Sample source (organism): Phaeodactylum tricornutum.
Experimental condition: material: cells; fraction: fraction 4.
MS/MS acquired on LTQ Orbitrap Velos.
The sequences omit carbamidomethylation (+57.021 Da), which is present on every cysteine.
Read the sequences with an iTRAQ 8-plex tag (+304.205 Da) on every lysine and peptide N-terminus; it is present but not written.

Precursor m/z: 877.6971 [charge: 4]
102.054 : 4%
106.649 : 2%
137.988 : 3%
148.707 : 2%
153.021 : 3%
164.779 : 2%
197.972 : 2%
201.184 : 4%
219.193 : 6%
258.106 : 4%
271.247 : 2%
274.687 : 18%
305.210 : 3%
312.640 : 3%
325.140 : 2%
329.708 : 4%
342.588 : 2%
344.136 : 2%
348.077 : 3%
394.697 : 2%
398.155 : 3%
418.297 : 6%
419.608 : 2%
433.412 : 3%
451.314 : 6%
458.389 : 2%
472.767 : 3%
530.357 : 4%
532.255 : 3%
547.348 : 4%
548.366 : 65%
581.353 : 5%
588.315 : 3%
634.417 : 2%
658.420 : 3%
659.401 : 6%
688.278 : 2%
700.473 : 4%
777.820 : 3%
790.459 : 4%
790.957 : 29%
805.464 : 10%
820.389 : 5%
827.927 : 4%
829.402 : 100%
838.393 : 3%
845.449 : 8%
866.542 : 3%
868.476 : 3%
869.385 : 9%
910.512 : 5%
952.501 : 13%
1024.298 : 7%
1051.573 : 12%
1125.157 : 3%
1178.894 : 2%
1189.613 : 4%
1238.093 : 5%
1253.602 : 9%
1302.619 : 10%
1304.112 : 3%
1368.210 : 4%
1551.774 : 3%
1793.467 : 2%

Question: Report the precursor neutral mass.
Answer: Mass (neutral) 3506.759 Da, computed as (m/z − 1.00728) × 4.

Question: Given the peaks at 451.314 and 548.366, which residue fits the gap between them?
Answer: With a residue mass of 97.053, proline (P) matches the gap of 97.052.

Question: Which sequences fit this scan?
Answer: LYQQDVPKPAADS[Phospho]DEEEVEQPK
Probability correct: 0.99

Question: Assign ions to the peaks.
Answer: 102.05 is immonium E; 258.11 is int(EQ); 274.69 is y2++; 305.21 is whole tag; 418.30 is b1+; 451.31 is y1+; 530.36 is y2-H2O+; 548.37 is y2+; 581.35 is b2+; 658.42 is y3-H2O+; 659.40 is y3-NH3+; 790.96 is b8++; 805.46 is y4+; 910.51 is b11++; 952.50 is b5+; 1051.57 is b6+; 1238.09 is b16++; 1253.60 is b17-H3PO4++; 1302.62 is b17++